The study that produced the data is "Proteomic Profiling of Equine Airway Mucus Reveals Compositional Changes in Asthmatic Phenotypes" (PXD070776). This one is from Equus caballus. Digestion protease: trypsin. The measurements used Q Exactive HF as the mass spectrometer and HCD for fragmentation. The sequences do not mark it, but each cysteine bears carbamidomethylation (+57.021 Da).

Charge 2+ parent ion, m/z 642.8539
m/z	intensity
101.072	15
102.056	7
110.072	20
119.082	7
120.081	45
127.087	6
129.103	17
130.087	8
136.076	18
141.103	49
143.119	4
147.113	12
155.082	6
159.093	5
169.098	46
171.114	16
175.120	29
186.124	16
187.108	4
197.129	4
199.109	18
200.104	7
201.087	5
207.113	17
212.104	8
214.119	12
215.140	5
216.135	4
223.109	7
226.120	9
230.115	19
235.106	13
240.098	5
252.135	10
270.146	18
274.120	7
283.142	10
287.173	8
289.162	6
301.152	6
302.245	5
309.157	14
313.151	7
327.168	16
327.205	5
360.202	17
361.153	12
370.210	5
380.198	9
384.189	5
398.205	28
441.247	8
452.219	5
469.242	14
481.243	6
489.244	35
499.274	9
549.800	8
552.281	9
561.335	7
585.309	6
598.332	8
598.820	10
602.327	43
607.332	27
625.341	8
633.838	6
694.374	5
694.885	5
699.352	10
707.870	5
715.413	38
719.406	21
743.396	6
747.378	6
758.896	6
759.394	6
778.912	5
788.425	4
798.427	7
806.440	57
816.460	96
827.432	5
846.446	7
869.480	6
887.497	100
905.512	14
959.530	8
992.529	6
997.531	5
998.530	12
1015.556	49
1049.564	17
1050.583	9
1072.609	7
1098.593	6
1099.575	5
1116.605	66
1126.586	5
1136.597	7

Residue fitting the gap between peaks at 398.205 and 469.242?
A residue mass of 71.037, that of alanine (A), matches the observed gap of 71.037.

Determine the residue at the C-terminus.
R, that is, arginine.

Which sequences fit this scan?
APTQATLIEANR (high, 99%)

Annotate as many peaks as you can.
ion	m/z
y8	887.497
y7	816.460
y10	1116.605
y9	1015.556
a2	141.103
b2	169.098
y5	602.327
y6	715.413
y4	489.244
y1	175.120
b4	398.205
y11++	607.332
internal TQ	230.115
internal PT	199.109
b3	270.146
y3	360.202
internal PTQ	327.168
internal PT-CO	171.114
imm Q	101.072
b5	469.242
internal PTQ-H2O	309.157
y9-NH3	998.530
b3-H2O	252.135
y11-NH3++	598.820
internal TQA-H2O	283.142
b4-H2O	380.198
y9-H2O++	499.274
b6-H2O	552.281
y10-H2O++	549.800
a5	441.247
internal TQ-H2O	212.104
y11-H2O++	598.332
internal QA	200.104
imm E	102.056
y8-H2O	869.480
y10-H2O	1098.593
y2	289.162
internal TQA	301.152
internal EA	201.087
b5-NH3	452.219
internal TL	215.140
y10-NH3	1099.575
a4	370.210
internal TL-H2O	197.129
Another precursor seems to contribute: NVLLVTQHYAK/2 at m/z 643.37, with y1 147.113, b2 214.119, b3 327.205, y6 747.378, y7 846.446, y8 959.530